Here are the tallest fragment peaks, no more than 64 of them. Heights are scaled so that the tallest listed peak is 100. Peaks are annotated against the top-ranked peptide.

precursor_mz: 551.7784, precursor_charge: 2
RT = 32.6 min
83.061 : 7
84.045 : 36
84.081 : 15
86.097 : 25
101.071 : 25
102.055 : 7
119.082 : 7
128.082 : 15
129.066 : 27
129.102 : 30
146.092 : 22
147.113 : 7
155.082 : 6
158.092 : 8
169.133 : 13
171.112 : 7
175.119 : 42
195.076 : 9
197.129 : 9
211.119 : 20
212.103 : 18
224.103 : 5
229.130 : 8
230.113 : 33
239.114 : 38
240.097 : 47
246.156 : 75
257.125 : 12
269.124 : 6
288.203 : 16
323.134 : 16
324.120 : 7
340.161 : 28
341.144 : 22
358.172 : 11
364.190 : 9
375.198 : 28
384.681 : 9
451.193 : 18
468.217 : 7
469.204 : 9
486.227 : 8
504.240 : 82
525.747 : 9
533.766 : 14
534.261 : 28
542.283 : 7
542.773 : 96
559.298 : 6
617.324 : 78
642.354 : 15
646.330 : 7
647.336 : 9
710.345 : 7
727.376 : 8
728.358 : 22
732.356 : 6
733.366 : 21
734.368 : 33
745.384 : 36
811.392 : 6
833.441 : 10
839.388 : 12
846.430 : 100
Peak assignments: y1+ (175.119) | y2+ (246.156) | y3+ (375.198) | y4+ (504.240) | y5+ (617.324) | y6+ (745.384) | y7+ (846.430) | b2+ (257.125) | b3+ (358.172) | b4+ (486.227) | b6+ (728.358) | y1-NH3+ (158.092) | y6-H2O+ (727.376) | y6-H2O++ (364.190) | b2-H2O+ (239.114) | b2-NH3+ (240.097) | b3-H2O+ (340.161) | b3-NH3+ (341.144) | b4-H2O+ (468.217) | b4-NH3+ (469.204) | b6-H2O+ (710.345) | b7-H2O+ (839.388) | a1+ (101.071) | a2+ (229.130) | precursor-H2O++ (542.773) | int QT-H2O (212.103) | int QT (230.113) | imm E-H2O (84.045) | imm L/I (86.097) | imm E (102.055)
Peptide matches:
1) QQTQIEEAR | 99%
Elemental formula: C44H75N15O18 | Monoisotopic mass: 1101.5415 Da | Share of listed intensity explained: 68% | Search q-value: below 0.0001 | Source protein: Agrin (AGRN, A0A1D5QLN8) | Order not fixed by the main ion series: none

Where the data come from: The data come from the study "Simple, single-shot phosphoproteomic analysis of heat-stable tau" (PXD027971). Species listed for the study: Macaca mulatta and Rattus norvegicus. Proteins were digested with trypsin. Instrument | Q Exactive.